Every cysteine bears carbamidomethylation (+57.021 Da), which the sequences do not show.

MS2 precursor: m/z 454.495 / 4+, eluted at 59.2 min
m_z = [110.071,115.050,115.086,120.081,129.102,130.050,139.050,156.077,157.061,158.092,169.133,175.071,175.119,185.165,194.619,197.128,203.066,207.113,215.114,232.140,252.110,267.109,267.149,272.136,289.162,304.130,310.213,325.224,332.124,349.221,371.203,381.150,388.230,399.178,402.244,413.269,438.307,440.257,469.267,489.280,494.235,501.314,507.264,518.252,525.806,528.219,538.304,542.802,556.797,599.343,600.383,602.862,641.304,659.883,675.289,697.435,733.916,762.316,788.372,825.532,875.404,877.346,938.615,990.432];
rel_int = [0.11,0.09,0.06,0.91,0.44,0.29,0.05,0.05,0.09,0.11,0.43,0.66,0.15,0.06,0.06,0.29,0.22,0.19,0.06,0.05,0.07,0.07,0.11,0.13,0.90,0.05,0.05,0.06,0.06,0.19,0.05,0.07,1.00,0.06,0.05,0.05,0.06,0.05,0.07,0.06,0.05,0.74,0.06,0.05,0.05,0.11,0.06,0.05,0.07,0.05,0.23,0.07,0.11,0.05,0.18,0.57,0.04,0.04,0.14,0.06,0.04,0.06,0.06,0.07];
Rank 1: DSFFNHEIKPVIVGGR [0.99]
Molecular formula: C83H127N23O23
Share of listed intensity explained: 78%
Backbone bonds with an ion: 13 of 15
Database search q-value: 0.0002
Peak labels:
- y_1, 175.119
- y_2, 232.140
- y_3, 289.162
- y_4, 388.230
- y_4^2, 194.619
- y_5, 501.314
- y_6, 600.383
- y_7, 697.435
- y_7^2, 349.221
- y_8, 825.532
- y_8^2, 413.269
- y_9, 938.615
- y_11^2, 602.862
- y_11^3, 402.244
- y_12^2, 659.883
- y_12^3, 440.257
- y_13^3, 489.280
- y_14^3, 538.304
- b_2, 203.066
- b_7, 877.346
- b_8, 990.432
- y_1-NH3, 158.092
- y_2-NH3, 215.114
- y_3-NH3, 272.136
- y_4-NH3, 371.203
- b_3-H2O, 332.124
- a_2, 175.071
- GG internal, 115.050
- PV-CO internal, 169.133
- PV internal, 197.128
- NH internal, 252.110
- HE internal, 267.109
- PVI internal, 310.213
- KPV internal, 325.224
- NHE internal, 381.150
- FNH internal, 399.178
- IKPV internal, 438.307
- NHEI internal, 494.235
- FNHE internal, 528.219
- imm(H), 110.071
- imm(F), 120.081

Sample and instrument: Proteins were subjected to digestion with trypsin. MS instrument: Orbitrap Exploris 480 | fragmentation: HCD.